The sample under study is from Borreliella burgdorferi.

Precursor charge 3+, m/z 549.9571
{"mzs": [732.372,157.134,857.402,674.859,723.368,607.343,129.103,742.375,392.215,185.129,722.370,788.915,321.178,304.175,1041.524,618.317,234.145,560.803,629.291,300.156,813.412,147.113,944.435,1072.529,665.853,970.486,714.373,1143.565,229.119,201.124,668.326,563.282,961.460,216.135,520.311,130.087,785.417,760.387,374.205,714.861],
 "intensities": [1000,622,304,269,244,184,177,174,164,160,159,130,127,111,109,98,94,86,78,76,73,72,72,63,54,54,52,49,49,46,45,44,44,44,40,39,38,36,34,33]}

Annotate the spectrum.
147.113 is y1 +K; 234.145 is y2 +S; 321.178 is y3 +S; 392.215 is y4 +A; 520.311 is y5 +K; 607.343 is y6 +S; 304.175 is y6(2+); 722.370 is y7 +N(deam); 560.803 is y10(2+) +REL; 618.317 is y11(2+) +D; 674.859 is y12(2+) +L; 732.372 is y13(2+) +D; 788.915 is y14(2+) +L; 185.129 is b2 +AL; 300.156 is b3 +D; 813.412 is b7; 1041.524 is b9 +LN(deam); 129.103 is y1-H2O; 130.087 is y1-NH3; 216.135 is y2-H2O; 374.205 is y4-H2O; 665.853 is y12-H2O(2+); 723.368 is y13-H2O(2+); 742.375 is b14-H2O(2+); 157.134 is a2; 785.417 is a7; 201.124 is internal-LD-CO; 229.119 is internal-LD

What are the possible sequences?
#1 ALDLDRELN(deam)SKASSK, probability 99%

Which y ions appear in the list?
y1, y2, y3, y4, y5, y6, y7, y10, y11, y12, y13 and y14.

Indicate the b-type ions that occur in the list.
b2, b3, b7 and b9.

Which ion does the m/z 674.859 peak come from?
The ion at m/z 674.859 is y12(2+), corresponding to the last 12 residues (LDRELNSKASSK), charge 2+.

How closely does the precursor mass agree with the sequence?
Theory gives m/z 549.9565; the error is then +1.2 ppm.